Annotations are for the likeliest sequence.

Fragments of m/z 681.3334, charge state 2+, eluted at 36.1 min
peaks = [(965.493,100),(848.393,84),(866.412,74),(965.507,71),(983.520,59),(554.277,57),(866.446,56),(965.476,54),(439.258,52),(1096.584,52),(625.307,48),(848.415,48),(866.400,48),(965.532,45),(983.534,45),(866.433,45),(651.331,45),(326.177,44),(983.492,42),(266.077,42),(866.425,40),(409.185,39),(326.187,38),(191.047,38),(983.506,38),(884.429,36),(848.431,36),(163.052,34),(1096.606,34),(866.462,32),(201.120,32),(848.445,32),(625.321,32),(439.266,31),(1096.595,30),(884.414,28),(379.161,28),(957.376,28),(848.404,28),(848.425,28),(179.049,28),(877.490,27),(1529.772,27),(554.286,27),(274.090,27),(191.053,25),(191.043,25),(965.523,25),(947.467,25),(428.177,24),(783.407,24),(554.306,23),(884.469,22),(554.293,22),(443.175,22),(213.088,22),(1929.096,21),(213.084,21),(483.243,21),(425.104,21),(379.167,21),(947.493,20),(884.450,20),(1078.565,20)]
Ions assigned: 179.049 (y2 +CG); 266.077 (y3 +S); 379.167 (y4 +L); 213.088 (b2 +DP); 326.177 (b3 +L); 439.258 (b4 +L); 554.286 (b5 +D); 625.321 (b6 +A); 884.429 (b9 +GTT); 983.506 (b10 +V); 1096.584 (b11 +L); 866.425 (b9-H2O); 965.493 (b10-H2O); 1078.565 (b11-H2O)
Assignment: DPLLDAGTTVLSCG
Assignment confidence: very strong
Next best: none
Calculated monoisotopic mass: 1360.6544 Da
Mass error: -1.6 ppm
Share of listed intensity explained: 24%
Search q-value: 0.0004
Organism: Homo sapiens
Measured neutral mass: 1360.652 Da

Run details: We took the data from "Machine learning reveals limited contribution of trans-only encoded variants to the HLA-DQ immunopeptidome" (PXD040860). The sample originates from Homo sapiens. Experimental condition: run type: fraction series; strain: IHW09090; material: HLA-homozygous B lymphoblastoid cells; medium: RPMI with 15% fetal bovine serum and sodium pyruvate; extract: HLA-DQ-bound peptides (SPVL3 antibody affinity eluate); fraction: RP-HPLC fraction 23. No protease was used to prepare these peptides. The peptides were measured on TripleTOF 5600.